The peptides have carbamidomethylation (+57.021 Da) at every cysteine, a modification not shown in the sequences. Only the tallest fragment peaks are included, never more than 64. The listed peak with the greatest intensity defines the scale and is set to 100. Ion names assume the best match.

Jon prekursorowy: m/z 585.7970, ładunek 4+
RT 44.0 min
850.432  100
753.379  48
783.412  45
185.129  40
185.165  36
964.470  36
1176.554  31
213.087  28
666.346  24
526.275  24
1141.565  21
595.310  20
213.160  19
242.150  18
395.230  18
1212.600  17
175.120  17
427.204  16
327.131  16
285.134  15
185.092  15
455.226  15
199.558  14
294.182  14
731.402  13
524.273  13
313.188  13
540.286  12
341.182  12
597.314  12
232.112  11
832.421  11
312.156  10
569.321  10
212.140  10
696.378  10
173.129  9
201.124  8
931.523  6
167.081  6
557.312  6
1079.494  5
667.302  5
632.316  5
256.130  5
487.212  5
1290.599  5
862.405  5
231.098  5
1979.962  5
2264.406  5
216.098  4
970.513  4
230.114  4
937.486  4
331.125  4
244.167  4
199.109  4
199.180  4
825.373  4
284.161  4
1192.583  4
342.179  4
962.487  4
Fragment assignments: y2 +FK at 294.182; y3 +T at 395.230; y4 +E at 524.273; y5 +A at 595.310; y6 +A at 666.346; y7 +S at 753.379; y8 +P at 850.432; y9 +N at 964.470; y10 +D at 1079.494; y11 +P at 1176.554; y12 +N at 1290.599; b2 +LA at 185.129; y8-H2O at 832.421; internal SAA at 230.114; internal PSA at 256.130; internal ALQ at 313.188; internal NPD at 327.131; internal PDK at 341.182; internal PDKN at 455.226; internal PDKNPD at 667.302
Proposed peptides: {"LALQFHPDKNPDNPSAAETFK": 0.99}
Elemental formula: C105H158N28O33 | Precursor mass error: +1.8 ppm | Taxon: Schistosoma mansoni | Neutral mass: 2339.159 Da | Residues the ladder does not order: L1-A2, L3-K9, F20-K21
Probably co-isolated: LVETVAGDSVSGIVHDR (3+, m/z 585.31): y1 at 175.120; b2 at 213.160; y3 at 427.204; y4 at 526.275; y6 at 696.378; y7 at 783.412; y11 at 1141.565; y12 at 1212.600

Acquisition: Sample origin: Schistosoma mansoni. Sample details: material: esophageal fragment; time: adult, 45 days after mouse infection. The protein sample was treated with trypsin for digestion.